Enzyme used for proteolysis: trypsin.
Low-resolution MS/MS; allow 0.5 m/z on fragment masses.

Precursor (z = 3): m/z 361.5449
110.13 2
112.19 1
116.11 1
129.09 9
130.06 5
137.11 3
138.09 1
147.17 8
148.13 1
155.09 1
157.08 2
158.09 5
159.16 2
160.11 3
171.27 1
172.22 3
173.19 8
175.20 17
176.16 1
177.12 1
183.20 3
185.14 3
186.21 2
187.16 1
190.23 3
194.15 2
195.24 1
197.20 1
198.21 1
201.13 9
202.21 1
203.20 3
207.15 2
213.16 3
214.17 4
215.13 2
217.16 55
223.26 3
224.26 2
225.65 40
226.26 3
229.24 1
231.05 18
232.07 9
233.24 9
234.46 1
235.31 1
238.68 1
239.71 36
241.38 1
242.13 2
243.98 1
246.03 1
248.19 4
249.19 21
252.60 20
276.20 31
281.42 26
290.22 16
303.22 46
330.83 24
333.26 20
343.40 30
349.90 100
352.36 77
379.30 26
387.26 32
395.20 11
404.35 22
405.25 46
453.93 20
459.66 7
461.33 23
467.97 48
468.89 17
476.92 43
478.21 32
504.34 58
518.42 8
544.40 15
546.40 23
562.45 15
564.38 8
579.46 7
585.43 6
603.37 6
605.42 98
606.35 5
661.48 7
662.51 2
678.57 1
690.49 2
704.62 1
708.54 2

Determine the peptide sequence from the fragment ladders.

With a charge of 3+, the precursor at m/z 361.5449 amounts to 1081.613 Da as a neutral molecule.

From a start of water plus a proton (19.018), the y ions read from the C-terminal end:
y1 147.17: +128.15 = K/Q
y2 276.20: +129.03 = E
y3 405.25: +129.05 = E
y4 504.34: +99.09 = V
y5 605.42: +101.08 = T
Delta (MH+ - last y): 477.20 = residues not identified by this step

b series (read from the N-terminus; start 1.007, a proton):
b(n) 379.30: +378.29 = residues not identified by this step
b(n) 579.46: +200.16 = a gap (could be A + E, or L/I + S, or T + V, in either order)

b 379.30 plus y 605.42 differs from the neutral mass plus two protons by 98.91 = V

From these steps alone: [gap 378.29]VTVEE(K/Q).

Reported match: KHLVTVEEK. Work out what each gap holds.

378.29: KHL, 378.238 by calculation
The peptide's calculated mass is 1081.613 Da.

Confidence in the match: high, 99%
Peak assignments: y1 (147.17), y2 (276.20), y3 (405.25), y3²⁺ (203.20), y4 (504.34), y4²⁺ (252.60), y5 (605.42), y5²⁺ (303.22), y8²⁺ (478.21), b3 (379.30), b3²⁺ (190.23), b4²⁺ (239.71), b5 (579.46), b5²⁺ (290.22), b7²⁺ (404.35), b2-H2O (248.19), b2-NH3 (249.19), b4-NH3 (461.33), b5-H2O²⁺ (281.42), b6-NH3 (661.48), b6-H2O²⁺ (330.83), y5 isotope (606.35), b6-NH3 isotope (662.51)